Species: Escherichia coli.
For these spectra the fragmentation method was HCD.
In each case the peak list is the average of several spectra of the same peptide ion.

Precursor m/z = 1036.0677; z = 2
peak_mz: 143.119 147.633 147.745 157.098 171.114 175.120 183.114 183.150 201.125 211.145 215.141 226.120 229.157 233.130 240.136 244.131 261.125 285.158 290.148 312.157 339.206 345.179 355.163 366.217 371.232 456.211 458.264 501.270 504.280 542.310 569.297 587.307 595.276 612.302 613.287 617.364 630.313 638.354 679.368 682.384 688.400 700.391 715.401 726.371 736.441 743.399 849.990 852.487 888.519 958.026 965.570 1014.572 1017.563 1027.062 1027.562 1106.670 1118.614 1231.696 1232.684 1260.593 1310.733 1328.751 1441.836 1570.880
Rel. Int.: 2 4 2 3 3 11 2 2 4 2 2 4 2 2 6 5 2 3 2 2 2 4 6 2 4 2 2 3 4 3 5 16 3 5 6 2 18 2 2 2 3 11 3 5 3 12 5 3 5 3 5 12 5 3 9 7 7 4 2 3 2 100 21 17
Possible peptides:
* [Carbamyl]-LSEKELPLTESLALTIDR, probability 0.99
PTMs: carbamylation on the N-terminus; Chemical formula: C90H155N23O32; Share of listed intensity explained: 73%; Backbone bonds with an ion: 15 of 17; From protein: 2,3-bisphosphoglycerate-dependent phosphoglycerate mutase (gpmA, P62707); Taxon: Escherichia coli
Annotated peaks: 157.098 = b1+; 175.120 = y1+; 183.114 = int(SL-H2O); 183.150 = int(LP-CO); 201.125 = int(SL); 211.145 = int(LP); 215.141 = int(LT); 226.120 = b2-H2O+; 244.131 = b2+; 290.148 = y2+; 345.179 = a3+; 355.163 = b3-H2O+; 371.232 = int(KEL); 501.270 = b4+; 504.280 = y4+; 612.302 = b5-H2O+; 613.287 = b5-NH3+; 617.364 = y5+; 630.313 = b5+; 688.400 = y6+; 715.401 = a6+; 726.371 = b6-NH3+; 743.399 = b6+; 849.990 = y15++; 888.519 = y8+; 958.026 = y17++; 1017.563 = y9+; 1027.062 = p-H2O++; 1027.562 = p-NH3++; 1118.614 = y10+; 1231.696 = y11+; 1232.684 = y11+ isotope; 1310.733 = y12-H2O+; 1328.751 = y12+; 1441.836 = y13+; 1570.880 = y14+